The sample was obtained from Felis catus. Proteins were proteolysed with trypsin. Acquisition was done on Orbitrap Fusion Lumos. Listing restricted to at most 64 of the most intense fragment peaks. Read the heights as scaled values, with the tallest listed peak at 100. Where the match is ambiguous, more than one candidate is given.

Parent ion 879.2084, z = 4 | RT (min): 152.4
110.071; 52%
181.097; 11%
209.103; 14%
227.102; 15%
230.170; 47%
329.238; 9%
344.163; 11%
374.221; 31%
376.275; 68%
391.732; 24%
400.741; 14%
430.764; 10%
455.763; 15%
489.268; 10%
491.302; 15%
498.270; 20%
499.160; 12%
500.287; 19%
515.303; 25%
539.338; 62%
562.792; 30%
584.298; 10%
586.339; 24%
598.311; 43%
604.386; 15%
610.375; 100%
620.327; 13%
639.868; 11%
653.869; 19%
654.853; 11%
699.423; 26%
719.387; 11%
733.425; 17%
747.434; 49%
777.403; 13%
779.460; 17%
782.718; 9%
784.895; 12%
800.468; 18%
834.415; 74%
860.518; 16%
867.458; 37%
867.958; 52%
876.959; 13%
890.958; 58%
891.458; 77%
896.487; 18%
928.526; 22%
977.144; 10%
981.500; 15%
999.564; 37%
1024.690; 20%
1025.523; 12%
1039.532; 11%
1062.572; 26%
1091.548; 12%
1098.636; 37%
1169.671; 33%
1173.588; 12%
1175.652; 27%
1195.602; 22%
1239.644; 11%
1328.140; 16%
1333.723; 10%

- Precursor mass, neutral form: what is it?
  Computed: 3512.804 Da. Method: (m/z − 1.00728) × 4.

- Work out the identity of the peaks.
  y1	376.275
y2	539.338
y3	610.375
y4	747.434
y4++	374.221
y5	860.518
y5++	430.764
y7	1062.572
y8	1175.652
y10	1333.723
y14++	867.458
b1	329.238
b3	515.303
b4	586.339
b5	699.423
b6	800.468
b7	928.526
b8	999.564
b9	1098.636
b10	1169.671
b11++	653.869
b12++	719.387
b14++	834.415
b15++	890.958
b18++	1025.523
int AH	209.103
int HMDD	499.160
imm H	110.071
intact tag	230.170
y14++ isotope	867.958
b15++ isotope	891.458

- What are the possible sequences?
  1. [TMT6plex]-VADALTQAVAHMDDLPTAMSALSDLHAYK[TMT6plex] [0.99]

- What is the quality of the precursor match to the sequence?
  Using the theoretical m/z of 879.2085, one obtains an error of -0.1 ppm.

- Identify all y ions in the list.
  y1, y2, y3, y4, y5, y7, y8, y10 and y14.

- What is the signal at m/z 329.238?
  The ion b1 accounts for m/z 329.238: the first residue (V), charge 1+.